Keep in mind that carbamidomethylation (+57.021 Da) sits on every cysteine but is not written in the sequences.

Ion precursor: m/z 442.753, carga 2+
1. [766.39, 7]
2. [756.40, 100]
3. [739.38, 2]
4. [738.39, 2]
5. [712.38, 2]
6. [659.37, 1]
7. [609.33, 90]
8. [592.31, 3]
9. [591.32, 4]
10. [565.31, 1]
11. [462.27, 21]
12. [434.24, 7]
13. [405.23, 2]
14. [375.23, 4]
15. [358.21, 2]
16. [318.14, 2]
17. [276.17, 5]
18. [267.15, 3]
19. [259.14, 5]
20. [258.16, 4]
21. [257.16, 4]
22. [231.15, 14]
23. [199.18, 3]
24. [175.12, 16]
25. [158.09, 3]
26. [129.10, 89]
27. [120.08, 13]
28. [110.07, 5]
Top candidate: KFFSTVR
Certainty: 99%
Chemical formula: C42H65N11O10; Theoretical neutral mass: 883.4916 Da; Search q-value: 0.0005; From protein: (E3-independent) E2 ubiquitin-conjugating enzyme (UBE2O, Q9C0C9); Position in protein: 953-959; Taxon: Homo sapiens; Residues whose order the peaks leave open: T5-V6
Ions assigned:
| m/z | ion |
|---|---|
| 120.08 | immonium F |
| 158.09 | y1-NH3 |
| 175.12 | y1 |
| 257.16 | y2-NH3 |
| 258.16 | b2-H2O |
| 259.14 | b2-NH3 |
| 276.17 | b2 |
| 358.21 | y3-NH3 |
| 375.23 | y3 |
| 405.23 | b3-H2O |
| 434.24 | prec-NH3++ |
| 462.27 | y4 |
| 591.32 | y5-H2O |
| 592.31 | y5-NH3 |
| 609.33 | y5 |
| 738.39 | y6-H2O |
| 739.38 | y6-NH3 |
| 756.40 | y6 |

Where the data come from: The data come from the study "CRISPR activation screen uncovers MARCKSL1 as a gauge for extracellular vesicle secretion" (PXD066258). The biological material was derived from Homo sapiens. Digestion protease: trypsin. How were the ions fragmented? By HCD.